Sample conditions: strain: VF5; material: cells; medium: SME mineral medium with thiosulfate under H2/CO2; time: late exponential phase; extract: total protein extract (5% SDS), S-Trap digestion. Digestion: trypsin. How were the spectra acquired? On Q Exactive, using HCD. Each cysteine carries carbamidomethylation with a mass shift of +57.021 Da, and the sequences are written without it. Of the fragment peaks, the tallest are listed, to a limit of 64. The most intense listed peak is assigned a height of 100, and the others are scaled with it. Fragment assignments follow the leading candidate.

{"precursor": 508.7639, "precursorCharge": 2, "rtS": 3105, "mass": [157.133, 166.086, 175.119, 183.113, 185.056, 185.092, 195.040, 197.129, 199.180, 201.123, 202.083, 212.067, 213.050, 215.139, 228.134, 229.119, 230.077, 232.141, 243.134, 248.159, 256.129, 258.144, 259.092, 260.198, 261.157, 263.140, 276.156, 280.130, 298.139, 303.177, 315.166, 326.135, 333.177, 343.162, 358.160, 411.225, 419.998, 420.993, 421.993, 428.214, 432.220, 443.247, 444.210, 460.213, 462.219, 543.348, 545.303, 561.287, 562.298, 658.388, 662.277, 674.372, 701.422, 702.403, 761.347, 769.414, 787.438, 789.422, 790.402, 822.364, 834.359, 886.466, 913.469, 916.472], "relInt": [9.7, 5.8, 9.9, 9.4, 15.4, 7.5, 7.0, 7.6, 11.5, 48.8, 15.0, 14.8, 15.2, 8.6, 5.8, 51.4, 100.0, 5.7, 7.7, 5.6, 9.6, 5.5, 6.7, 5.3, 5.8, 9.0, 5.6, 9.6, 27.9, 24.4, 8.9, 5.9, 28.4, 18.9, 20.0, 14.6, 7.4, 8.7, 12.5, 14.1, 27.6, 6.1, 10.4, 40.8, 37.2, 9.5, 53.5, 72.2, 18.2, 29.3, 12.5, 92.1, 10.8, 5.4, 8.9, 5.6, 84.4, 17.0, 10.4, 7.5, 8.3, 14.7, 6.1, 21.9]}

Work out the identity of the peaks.
276.156 is y2 +EK; 333.177 is y3 +G; 462.219 is y4 +E; 561.287 is y5 +V; 674.372 is y6 +L; 230.077 is b2 +DN; 343.162 is b3 +I; 258.144 is y2-H2O; 444.210 is y4-H2O; 212.067 is b2-H2O; 213.050 is b2-NH3; 326.135 is b3-NH3; 202.083 is a2; 315.166 is a3

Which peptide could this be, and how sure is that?
1) DNILVEGEK | highly likely, 90%